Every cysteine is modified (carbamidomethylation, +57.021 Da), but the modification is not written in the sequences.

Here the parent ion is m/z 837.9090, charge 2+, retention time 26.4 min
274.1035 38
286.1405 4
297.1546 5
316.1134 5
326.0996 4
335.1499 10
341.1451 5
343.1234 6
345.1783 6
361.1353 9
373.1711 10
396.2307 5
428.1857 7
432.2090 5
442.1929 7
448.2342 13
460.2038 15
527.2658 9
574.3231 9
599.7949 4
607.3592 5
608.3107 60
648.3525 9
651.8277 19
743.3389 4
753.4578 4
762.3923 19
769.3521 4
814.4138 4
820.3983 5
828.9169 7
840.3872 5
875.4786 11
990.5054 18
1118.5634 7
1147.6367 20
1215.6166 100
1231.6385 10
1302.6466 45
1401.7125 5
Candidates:
1) SGEVSPQDINSIICR (0.80)
2) SGEVSPQDINSLICR (0.15)
Leucine and isoleucine cannot be told apart here.
Fragment ions (top candidate):
274.1035 38 b3
286.1405 4 internal GEV
297.1546 5 unassigned
316.1134 5 unassigned
326.0996 4 unassigned
335.1499 10 y2
341.1451 5 internal PQD
343.1234 6 unassigned
345.1783 6 a4
361.1353 9 unassigned
373.1711 10 b4
396.2307 5 unassigned
428.1857 7 unassigned
432.2090 5 a5
442.1929 7 b5-H2O
448.2342 13 y3
460.2038 15 b5
527.2658 9 unassigned
574.3231 9 unassigned
599.7949 4 y10-NH3²⁺
607.3592 5 unassigned
608.3107 60 y10²⁺
648.3525 9 y5
651.8277 19 y11²⁺
743.3389 4 unassigned
753.4578 4 unassigned
762.3923 19 y6
769.3521 4 unassigned
814.4138 4 unassigned
820.3983 5 unassigned
828.9169 7 unassigned
840.3872 5 unassigned
875.4786 11 y7
990.5054 18 y8
1118.5634 7 y9
1147.6367 20 unassigned
1215.6166 100 y10
1231.6385 10 unassigned
1302.6466 45 y11
1401.7125 5 y12

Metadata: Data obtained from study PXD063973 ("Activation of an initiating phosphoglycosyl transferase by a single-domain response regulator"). This sample is of Myxococcus xanthus DK 1622 origin. Conditions of this sample: strain: DK1622 background; material: cells. enzyme=trypsin. Mass spectrometer Orbitrap Exploris 480, fragmentation HCD.